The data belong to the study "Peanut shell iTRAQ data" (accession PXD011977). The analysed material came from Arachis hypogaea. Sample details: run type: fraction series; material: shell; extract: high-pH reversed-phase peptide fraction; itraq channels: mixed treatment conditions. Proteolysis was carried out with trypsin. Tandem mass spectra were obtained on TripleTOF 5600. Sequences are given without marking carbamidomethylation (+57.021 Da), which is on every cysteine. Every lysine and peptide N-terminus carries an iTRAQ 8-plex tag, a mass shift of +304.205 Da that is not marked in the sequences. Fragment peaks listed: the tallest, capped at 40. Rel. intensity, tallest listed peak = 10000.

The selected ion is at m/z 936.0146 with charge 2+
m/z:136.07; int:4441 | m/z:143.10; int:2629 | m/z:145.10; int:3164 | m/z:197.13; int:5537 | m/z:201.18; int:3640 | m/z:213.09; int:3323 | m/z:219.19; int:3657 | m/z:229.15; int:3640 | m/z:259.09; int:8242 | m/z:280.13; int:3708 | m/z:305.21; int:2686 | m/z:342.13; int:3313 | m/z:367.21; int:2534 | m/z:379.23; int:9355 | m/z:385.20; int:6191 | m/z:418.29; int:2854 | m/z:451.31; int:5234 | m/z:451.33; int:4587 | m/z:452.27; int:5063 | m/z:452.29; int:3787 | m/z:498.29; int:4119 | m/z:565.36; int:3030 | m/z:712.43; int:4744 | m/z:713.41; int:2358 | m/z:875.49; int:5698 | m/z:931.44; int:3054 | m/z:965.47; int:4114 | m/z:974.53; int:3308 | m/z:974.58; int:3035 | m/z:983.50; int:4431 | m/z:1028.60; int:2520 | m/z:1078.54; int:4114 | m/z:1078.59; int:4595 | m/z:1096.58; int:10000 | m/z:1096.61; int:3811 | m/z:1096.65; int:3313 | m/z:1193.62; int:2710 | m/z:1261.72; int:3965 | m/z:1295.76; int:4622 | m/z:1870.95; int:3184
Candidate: FIEDSSIPVVTVFN 0.80
Neutral mass: 1870.015 Da
Assigned peaks:
280.13 → y2
305.21 → intact tag
385.20 → int(SSIP)
452.27 → b1
565.36 → b2
965.47 → b6-H2O
983.50 → b6
1078.59 → b7-H2O
1096.58 → b7
1193.62 → b8